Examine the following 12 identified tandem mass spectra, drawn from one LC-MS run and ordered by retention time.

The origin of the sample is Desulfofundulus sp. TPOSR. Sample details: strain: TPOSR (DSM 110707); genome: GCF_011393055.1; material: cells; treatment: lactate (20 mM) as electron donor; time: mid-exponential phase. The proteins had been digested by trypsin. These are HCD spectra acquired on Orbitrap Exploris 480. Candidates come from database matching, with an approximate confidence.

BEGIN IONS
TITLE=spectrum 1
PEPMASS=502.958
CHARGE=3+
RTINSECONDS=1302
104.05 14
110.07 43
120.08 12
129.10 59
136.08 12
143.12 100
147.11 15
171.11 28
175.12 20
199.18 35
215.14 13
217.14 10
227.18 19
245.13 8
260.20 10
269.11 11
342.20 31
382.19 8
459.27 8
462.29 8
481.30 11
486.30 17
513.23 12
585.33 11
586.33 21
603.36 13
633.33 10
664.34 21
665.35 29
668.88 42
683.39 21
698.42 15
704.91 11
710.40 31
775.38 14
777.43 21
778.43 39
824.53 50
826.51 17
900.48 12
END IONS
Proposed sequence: AVMLMHPIKPELK 0.99
Mods: none
Calculated mass: 1505.8462 Da
Explained intensity: 48%
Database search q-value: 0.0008
Neutral mass: 1505.852 Da
Peaks accounted for:
ion	m/z
immonium M	104.05
immonium H	110.07
y1-H2O	129.10
a2	143.12
y1	147.11
b2	171.11
y2	260.20
int. LMH	382.19
y8²⁺	481.30
y4	486.30
int. MLMH	513.23
y10²⁺	603.36
y11²⁺	668.88
y7	824.53
Likely co-fragmented peptide: RLDSLIKPPGSLGR (3+), giving y1 175.12, b5 585.33, y6 586.33, y7 683.39, b6 698.42

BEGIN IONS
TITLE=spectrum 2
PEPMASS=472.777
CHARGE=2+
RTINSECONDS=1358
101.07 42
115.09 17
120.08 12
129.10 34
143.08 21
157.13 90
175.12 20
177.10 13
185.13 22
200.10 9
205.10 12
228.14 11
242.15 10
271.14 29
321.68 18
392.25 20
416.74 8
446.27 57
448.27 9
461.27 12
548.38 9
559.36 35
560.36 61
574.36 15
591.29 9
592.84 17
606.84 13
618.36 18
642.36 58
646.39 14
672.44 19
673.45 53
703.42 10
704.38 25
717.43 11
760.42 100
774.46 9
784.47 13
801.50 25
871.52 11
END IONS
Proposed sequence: AIGELSGLGK 0.90
Mods: none
Calculated mass: 943.5338 Da
Explained intensity: 30%
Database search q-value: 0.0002
Neutral mass: 943.539 Da
Peaks accounted for:
ion	m/z
y1-H2O	129.10
a2	157.13
b2	185.13
int. GLG	228.14
b3	242.15
y5	461.27
y6	574.36
y8	760.42
Likely co-fragmented peptide: AAQLLGITR (2+), giving b2 143.08, y1 175.12, b3 271.14, y4 446.27, y5 559.36, y6 672.44

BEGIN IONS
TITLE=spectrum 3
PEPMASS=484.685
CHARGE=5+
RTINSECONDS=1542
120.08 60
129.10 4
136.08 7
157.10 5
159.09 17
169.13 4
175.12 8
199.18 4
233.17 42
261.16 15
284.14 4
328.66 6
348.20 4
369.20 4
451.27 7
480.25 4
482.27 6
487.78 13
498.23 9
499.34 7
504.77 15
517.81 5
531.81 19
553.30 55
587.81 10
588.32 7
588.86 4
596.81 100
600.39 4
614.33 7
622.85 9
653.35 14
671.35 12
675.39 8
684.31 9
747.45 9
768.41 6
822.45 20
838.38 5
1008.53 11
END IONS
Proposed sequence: NKKGDHIIGVIPVDSVFTPVRK 0.90
Mods: none
Calculated mass: 2418.3747 Da
Explained intensity: 21%
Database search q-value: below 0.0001
Neutral mass: 2418.389 Da
Peaks accounted for:
ion	m/z
immonium F	120.08
y1-H2O	129.10
b9²⁺	482.27
y4	499.34
b10²⁺	531.81
y5	600.39
y11²⁺	622.85
y6	747.45

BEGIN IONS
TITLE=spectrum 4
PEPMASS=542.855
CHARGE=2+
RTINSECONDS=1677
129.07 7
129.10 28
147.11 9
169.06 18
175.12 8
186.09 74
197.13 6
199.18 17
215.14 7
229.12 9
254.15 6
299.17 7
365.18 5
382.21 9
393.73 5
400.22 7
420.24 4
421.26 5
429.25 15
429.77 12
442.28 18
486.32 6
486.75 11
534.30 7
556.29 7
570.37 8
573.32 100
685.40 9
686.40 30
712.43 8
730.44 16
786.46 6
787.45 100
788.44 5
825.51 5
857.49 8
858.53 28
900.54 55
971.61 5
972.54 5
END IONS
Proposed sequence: LLKDLELLK 0.99
Mods: none
Calculated mass: 1083.6903 Da
Explained intensity: 20%
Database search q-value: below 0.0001
Neutral mass: 1083.695 Da
Peaks accounted for:
ion	m/z
y1-H2O	129.10
y1	147.11
a2	199.18
y7-NH3²⁺	421.26
y7²⁺	429.77
y8²⁺	486.32
b6	712.43
y6	730.44
b7	825.51
y7	858.53
y8	971.61

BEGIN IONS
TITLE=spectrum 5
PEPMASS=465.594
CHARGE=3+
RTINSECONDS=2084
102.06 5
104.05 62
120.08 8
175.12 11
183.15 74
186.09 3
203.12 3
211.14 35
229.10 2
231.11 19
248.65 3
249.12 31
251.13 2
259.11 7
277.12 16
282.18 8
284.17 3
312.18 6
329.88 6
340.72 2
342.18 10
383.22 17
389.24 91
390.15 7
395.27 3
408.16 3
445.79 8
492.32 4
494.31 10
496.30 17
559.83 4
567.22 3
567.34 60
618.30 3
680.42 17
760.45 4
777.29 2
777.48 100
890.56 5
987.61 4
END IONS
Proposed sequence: EFMPLPIALAHR 0.99
Mods: none
Calculated mass: 1393.7540 Da
Explained intensity: 95%
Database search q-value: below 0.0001
Neutral mass: 1393.760 Da
Peaks accounted for:
ion	m/z
a1	102.06
immonium M	104.05
immonium F	120.08
y1	175.12
int. PL-CO	183.15
int. PL	211.14
int. MP	229.10
y4²⁺	248.65
a2	249.12
b2-H2O	259.11
b2	277.12
int. PIA	282.18
y5²⁺	284.17
y2	312.18
y9³⁺	329.88
y6²⁺	340.72
int. MPL	342.18
y3	383.22
y7²⁺	389.24
b3-H2O	390.15
int. LPIA	395.27
b3	408.16
y8²⁺	445.79
int. PLPIA	492.32
y9²⁺	494.31
y4	496.30
y10²⁺	559.83
y5	567.34
b5	618.30
y6	680.42
y7-NH3	760.45
y7	777.48
y8	890.56
y9	987.61

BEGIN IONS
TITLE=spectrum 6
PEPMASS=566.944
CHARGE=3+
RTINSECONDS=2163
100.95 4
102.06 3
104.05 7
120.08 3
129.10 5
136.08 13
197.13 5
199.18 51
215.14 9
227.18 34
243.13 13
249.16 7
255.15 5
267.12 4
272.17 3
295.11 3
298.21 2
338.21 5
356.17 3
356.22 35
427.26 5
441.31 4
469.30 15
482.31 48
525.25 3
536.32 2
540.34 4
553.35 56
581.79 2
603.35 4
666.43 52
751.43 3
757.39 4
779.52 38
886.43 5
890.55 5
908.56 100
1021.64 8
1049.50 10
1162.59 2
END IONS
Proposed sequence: ELMYIYEDYFGKK 0.90
Mods: none
Calculated mass: 1697.8011 Da
Explained intensity: 14%
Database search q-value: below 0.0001
Neutral mass: 1697.810 Da
Peaks accounted for:
ion	m/z
a1	102.06
immonium M	104.05
immonium F	120.08
y1-H2O	129.10
immonium Y	136.08
a2	215.14
b2	243.13
b3-H2O	356.17
y8²⁺	525.25
y9²⁺	581.79
y6	757.39
y7	886.43
y8	1049.50
y9	1162.59

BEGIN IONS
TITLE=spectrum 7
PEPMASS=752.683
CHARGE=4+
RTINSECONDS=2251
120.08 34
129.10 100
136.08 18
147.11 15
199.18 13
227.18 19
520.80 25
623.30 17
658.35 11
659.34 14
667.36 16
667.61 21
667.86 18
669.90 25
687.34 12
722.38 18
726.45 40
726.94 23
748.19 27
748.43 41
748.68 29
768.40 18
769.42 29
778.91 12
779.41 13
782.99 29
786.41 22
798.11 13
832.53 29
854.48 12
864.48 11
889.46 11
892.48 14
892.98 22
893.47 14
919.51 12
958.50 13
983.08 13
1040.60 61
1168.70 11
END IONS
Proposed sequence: ESNKDLVKESDVVILAVKPQVVEEVLK 0.90
Mods: none
Calculated mass: 3006.6853 Da
Explained intensity: 67%
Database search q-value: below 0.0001
Neutral mass: 3006.703 Da
Peaks accounted for:
ion	m/z
y1-H2O	129.10
y1	147.11
int. IL-CO	199.18
int. IL	227.18
y9²⁺	520.80
b11²⁺	623.30
a6	659.34
y12²⁺	669.90
b6	687.34
b13²⁺	722.38
y13²⁺	726.45
precursor-H2O⁴⁺	748.19
precursor-NH3⁴⁺	748.43
precursor-NH3⁴⁺ iso1	748.68
b7-H2O	768.40
b14²⁺	778.91
b14²⁺ iso1	779.41
y14²⁺	782.99
b7	786.41
y15²⁺	832.53
y18²⁺	983.08
y9	1040.60
y10	1168.70

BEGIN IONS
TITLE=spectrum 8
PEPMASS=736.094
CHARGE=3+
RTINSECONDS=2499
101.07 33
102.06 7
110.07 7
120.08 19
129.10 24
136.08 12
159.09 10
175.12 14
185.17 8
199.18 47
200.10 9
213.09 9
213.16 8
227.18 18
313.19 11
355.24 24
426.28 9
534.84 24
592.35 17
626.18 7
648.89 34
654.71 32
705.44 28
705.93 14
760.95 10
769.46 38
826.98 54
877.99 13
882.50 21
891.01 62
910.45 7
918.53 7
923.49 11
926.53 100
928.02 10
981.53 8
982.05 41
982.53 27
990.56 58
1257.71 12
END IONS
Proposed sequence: ILQAQDQLLDLAVNRVGALR 0.99
Mods: none
Calculated mass: 2205.2593 Da
Explained intensity: 72%
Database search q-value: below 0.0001
Neutral mass: 2205.260 Da
Peaks accounted for:
ion	m/z
immonium Q	101.07
y1	175.12
a2	199.18
int. QA	200.10
b2	227.18
int. LQA	313.19
b3	355.24
b4	426.28
y10²⁺	534.84
y11²⁺	592.35
y12²⁺	648.89
y13²⁺	705.44
y14-NH3²⁺	760.95
y14²⁺	769.46
y15²⁺	826.98
y16-NH3²⁺	882.50
y16²⁺	891.01
y17²⁺	926.53
y18-NH3²⁺	982.05
y18²⁺	990.56

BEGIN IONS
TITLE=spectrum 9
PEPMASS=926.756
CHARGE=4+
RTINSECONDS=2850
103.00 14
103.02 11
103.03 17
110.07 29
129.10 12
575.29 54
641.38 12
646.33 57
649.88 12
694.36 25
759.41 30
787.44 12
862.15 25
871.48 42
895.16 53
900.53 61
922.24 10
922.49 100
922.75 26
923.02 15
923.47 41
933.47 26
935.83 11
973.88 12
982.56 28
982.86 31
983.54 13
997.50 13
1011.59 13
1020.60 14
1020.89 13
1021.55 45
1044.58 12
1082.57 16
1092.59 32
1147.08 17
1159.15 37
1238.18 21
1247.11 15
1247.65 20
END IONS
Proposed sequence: VAIREFALPTLSIEGLKSLYDTGHAVYLAGAGNTR 0.90
Mods: none
Calculated mass: 3702.9733 Da
Explained intensity: 68%
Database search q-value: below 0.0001
Neutral mass: 3702.995 Da
Peaks accounted for:
ion	m/z
immonium H	110.07
y6	575.29
b12-NH3²⁺	641.38
y7	646.33
b12²⁺	649.88
y14²⁺	694.36
y8	759.41
b7	787.44
b24³⁺	871.48
b25³⁺	895.16
b8	900.53
precursor-H2O⁴⁺	922.24
y9	922.49
y18²⁺	933.47
y19²⁺	997.50
b19-NH3²⁺	1011.59
y10	1021.55
y21²⁺	1082.57
y11	1092.59
y22²⁺	1147.08
b21²⁺	1159.15
b23²⁺	1238.18

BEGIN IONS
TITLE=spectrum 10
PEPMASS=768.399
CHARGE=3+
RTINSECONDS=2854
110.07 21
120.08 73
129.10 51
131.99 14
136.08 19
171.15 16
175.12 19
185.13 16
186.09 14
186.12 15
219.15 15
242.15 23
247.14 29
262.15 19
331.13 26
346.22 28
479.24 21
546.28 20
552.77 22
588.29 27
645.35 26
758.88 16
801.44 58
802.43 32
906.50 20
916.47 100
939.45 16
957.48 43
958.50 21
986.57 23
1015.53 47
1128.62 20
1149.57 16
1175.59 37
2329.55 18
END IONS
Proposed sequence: NVGKGGDDTLFALVDGVVSFHR 0.90
Mods: none
Calculated mass: 2302.1706 Da
Explained intensity: 59%
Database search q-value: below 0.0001
Neutral mass: 2302.175 Da
Peaks accounted for:
ion	m/z
immonium H	110.07
immonium F	120.08
y1	175.12
int. AL	185.13
a2	186.12
b10²⁺	479.24
y4	546.28
b11²⁺	552.77
b12²⁺	588.29
y5	645.35
y7	801.44
y8	916.47
b10-H2O	939.45
b10	957.48
y9	1015.53
y10	1128.62
b12	1175.59

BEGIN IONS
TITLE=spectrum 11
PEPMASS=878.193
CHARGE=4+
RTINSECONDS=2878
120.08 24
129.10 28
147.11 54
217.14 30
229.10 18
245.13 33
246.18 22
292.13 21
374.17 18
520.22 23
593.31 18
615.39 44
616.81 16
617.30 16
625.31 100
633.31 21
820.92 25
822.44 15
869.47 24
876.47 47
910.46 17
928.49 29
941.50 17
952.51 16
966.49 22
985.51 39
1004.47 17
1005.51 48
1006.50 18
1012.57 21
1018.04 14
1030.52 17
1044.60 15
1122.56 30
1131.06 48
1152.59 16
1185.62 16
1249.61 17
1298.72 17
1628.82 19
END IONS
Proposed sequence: FGSPMITNDGVTIAREIELTDPFENM[+15.9949]GAQLVK 0.90
Mods: oxidation on M26
Calculated mass: 3508.7218 Da
Explained intensity: 66%
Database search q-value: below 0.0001
Neutral mass: 3508.743 Da
Peaks accounted for:
ion	m/z
immonium F	120.08
y1-H2O	129.10
y1	147.11
int. PF-CO	217.14
int. PM	229.10
int. PF	245.13
y2	246.18
b3	292.13
int. PFE	374.17
b5	520.22
y6	615.39
y11-NH3²⁺	616.81
y11-NH3²⁺ iso1	617.30
y11²⁺	625.31
b6	633.31
y8	876.47
b18²⁺	966.49
y9	1005.51
b21-NH3²⁺	1122.56
b21²⁺	1131.06
y10	1152.59
y11	1249.61

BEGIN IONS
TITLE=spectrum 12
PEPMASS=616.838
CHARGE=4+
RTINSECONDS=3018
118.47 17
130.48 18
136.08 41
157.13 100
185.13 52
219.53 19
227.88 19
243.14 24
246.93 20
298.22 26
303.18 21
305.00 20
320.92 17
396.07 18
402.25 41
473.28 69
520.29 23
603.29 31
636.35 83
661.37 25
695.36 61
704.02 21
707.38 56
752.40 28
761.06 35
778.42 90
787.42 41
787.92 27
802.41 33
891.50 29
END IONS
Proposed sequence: AILESNPHEVLEGLAIAAYAVGAR 0.90
Mods: none
Calculated mass: 2463.3122 Da
Explained intensity: 64%
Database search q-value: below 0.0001
Neutral mass: 2463.323 Da
Peaks accounted for:
ion	m/z
immonium Y	136.08
a2	157.13
b2	185.13
b3	298.22
y3	303.18
y4	402.25
y5	473.28
y6	636.35
b13²⁺	695.36
y7	707.38
y8	778.42
b15²⁺	787.42
y9	891.50